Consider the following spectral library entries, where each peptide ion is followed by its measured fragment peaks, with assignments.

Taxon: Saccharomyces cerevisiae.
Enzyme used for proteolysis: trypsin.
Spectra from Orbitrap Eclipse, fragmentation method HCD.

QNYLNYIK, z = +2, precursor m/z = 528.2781
> 181.060 0.10
> 181.634 0.26
> 185.164 0.47
> 198.086 0.09
> 213.159 0.21
> 226.082 0.17 b2-NH3+
> 228.134 0.09 internal LN
> 243.108 0.16 b2+
> 249.160 0.12
> 250.118 0.09 internal NY-CO
> 260.196 0.32 y2+
> 278.113 0.12 internal NY
> 326.244 0.12
> 344.123 0.27
> 361.150 0.19
> 389.146 0.23 b3-NH3+
> 391.197 0.28 internal NYL
> 423.258 0.23 y3+
> 457.207 0.25
> 510.760 0.17
> 519.273 1.00 precursor-H2O++
> 537.302 0.73 y4+
> 615.287 0.29 b5-H2O+
> 616.280 0.10
> 619.304 0.27
> 628.310 0.08
> 650.385 0.53 y5+
> 732.389 0.29
> 740.334 0.09
> 750.354 0.08
> 753.327 0.16
> 762.314 0.10
> 778.353 0.40 b6-H2O+
> 779.344 0.28
> 813.450 0.51 y6+
> 844.385 0.41
> 845.470 0.55
> 891.428 0.13 b7-H2O+
> 927.486 0.22 y7+
> 928.507 0.10
Match confidence: 0.99

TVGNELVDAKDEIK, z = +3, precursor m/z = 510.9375
> 154.015 0.08
> 160.330 0.09
> 173.128 0.98 a2+
> 181.641 0.34
> 201.123 0.13 b2+
> 260.196 0.46 y2+
> 266.753 0.10
> 301.113 0.22 internal GNE
> 321.895 0.11
> 332.160 0.22
> 373.281 0.25
> 420.219 0.13
> 453.731 0.57
> 473.781 0.40
> 479.781 0.36
> 504.265 0.18 y4+
> 555.305 0.13
> 576.305 0.15
> 601.387 0.14
> 637.345 0.12
> 648.334 0.90
> 665.845 0.48 y12++
> 672.428 0.48
> 703.400 0.16 y6+
> 761.417 1.00
> 771.393 0.15
> 818.425 0.25 y7+
> 835.489 0.69
> 874.504 0.17
> 906.455 0.27
> 917.493 0.31 y8+
> 946.434 0.13
Match confidence: 0.99

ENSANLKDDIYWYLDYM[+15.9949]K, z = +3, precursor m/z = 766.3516
> 159.091 0.73 imm W
> 181.631 0.37
> 244.093 0.17 b2+
> 249.159 0.43
> 457.209 0.26 y3+
> 536.762 0.19
> 545.340 0.29
> 572.236 0.25 y4+
> 611.278 0.31 b6-H2O+
> 612.269 0.16 b6-NH3+
> 621.319 0.23 y5-CH4SO+
> 629.325 0.24
> 635.306 0.29
> 636.295 0.40
> 645.288 0.19
> 661.369 0.33
> 675.381 0.42
> 685.322 0.64 y5+
> 757.381 0.18 b7+
> 773.446 0.50
> 774.454 0.77
> 784.386 0.41 y6-CH4SO+
> 848.384 1.00 y6+
> 886.533 0.44
> 887.536 0.85
> 934.472 0.19
> 969.428 0.29 b9-H2O+
> 970.446 0.45
> 974.518 0.18
> 987.439 0.39 b9+
> 999.620 0.21
> 1000.623 0.41
> 1034.463 0.49 y7+
> 1082.510 0.17 b10-H2O+
> 1100.511 0.33 b10+
> 1101.668 0.56
> 1246.554 0.17 b11-NH3+
> 1257.632 0.31
> 1263.579 0.20 b11+
> 1286.580 0.17
Match confidence: 0.99